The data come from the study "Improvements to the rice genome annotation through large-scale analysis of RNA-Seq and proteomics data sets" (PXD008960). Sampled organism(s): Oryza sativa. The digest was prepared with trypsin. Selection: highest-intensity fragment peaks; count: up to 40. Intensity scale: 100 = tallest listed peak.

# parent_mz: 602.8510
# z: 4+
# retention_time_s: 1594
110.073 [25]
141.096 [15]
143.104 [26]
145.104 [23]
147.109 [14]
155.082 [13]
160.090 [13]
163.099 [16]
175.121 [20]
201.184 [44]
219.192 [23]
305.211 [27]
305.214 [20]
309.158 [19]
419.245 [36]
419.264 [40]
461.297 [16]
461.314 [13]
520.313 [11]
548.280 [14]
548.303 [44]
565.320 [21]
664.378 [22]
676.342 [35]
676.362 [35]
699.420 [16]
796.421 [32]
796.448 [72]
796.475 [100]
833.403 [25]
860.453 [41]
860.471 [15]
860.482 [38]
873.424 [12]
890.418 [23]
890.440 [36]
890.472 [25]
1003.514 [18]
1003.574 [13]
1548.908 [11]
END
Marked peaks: y1 175.121, tag ion 305.214, y3 419.245, b1 419.264, a2 520.313, b2 548.303, b3 676.362, y8 860.471, b5-NH3 873.424, b5 890.472, b8 1548.908
Peptide matches:
* [+304.2054]-NEQVDLLK[+304.2054]P[+15.9949]GATVIMR: 65%
* [+304.2054]-NEQVDLLK[+304.2054]PGATVIM[+15.9949]R: 25%
The doubt is over which residue is modified.
Protein: Os01g0238600 protein (Os01g0238600, A0A0N7KCM7); Organism: Oryza sativa